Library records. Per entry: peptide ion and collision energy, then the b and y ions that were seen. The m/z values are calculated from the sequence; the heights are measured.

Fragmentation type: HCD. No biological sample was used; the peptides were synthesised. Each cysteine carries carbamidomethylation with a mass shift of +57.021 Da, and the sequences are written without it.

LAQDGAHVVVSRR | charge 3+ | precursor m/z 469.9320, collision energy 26
175.119:3.4 "y1"
185.128:15.5 "b2"
313.187:1.9 "b3"
331.220:0.8 "y2"
358.232:0.4 "y6^2"
418.252:0.5 "y3"
426.762:1.4 "y7^2"
428.214:1.1 "b4"
462.280:0.9 "y8^2"
490.791:20.1 "y9^2"
548.305:37.2 "y10^2"
612.334:100.0 "y11^2"
616.389:0.5 "y5"
617.339:0.6 "b12^2"
647.852:61.3 "y12^2"

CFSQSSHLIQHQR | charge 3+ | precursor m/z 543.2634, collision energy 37
175.119:64.1 "y1"
303.178:13.0 "y2"
308.106:15.1 "b2"
440.236:32.8 "y3"
466.265:33.2 "y7^2"
553.297:17.8 "y9^2"
568.295:62.8 "y4"
660.842:41.5 "y11^2"
681.379:100.0 "y5"
734.376:31.7 "y12^2"
794.463:66.0 "y6"
931.522:21.4 "y7"
1105.586:17.6 "y9"

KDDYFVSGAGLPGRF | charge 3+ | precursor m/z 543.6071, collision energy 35
166.086:18.9 "y1"
238.634:28.3 "y4^2"
244.129:3.3 "b2"
295.176:0.9 "y5^2"
322.187:0.8 "y2"
335.148:0.6 "b5^2"
359.156:2.4 "b3"
359.206:0.6 "y7^2"
379.209:7.0 "y3"
384.682:1.8 "b6^2"
428.198:1.1 "b7^2"
456.709:0.3 "b8^2"
476.262:100.0 "y4"
492.227:0.7 "b9^2"
520.738:0.6 "b10^2"
522.219:5.4 "b4"
589.346:4.5 "y5"
646.367:22.1 "y6"
669.288:15.5 "b5"
717.404:3.5 "y7"
732.367:0.4 "b14^2"
768.356:6.0 "b6"
774.426:5.5 "y8"
855.388:1.2 "b7"
861.458:6.8 "y9"
912.410:5.7 "b8"
960.526:0.3 "y10"
983.447:0.7 "b9"
1040.468:7.3 "b10"
1153.552:0.4 "b11"

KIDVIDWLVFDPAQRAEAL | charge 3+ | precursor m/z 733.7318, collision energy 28
132.102:27.9 "y1"
203.139:24.9 "y2"
342.700:3.4 "b6^2"
428.238:61.9 "y8^2"
435.740:7.2 "b7^2"
456.282:5.7 "b4"
485.751:4.7 "y9^2"
492.282:11.2 "b8^2"
541.816:8.9 "b9^2"
569.366:11.0 "b5"
684.393:19.0 "b6"
687.378:8.8 "y6"
758.416:4.8 "y7"
855.468:100.0 "y8"
870.472:39.8 "b7"
934.507:6.9 "b16^2"
970.495:32.4 "y9"
983.556:67.2 "b8"
999.028:36.4 "b17^2"
1034.547:23.4 "b18^2"
1082.625:34.7 "b9"
1117.564:30.7 "y10"
1216.632:6.7 "y11"
1344.720:8.5 "b11"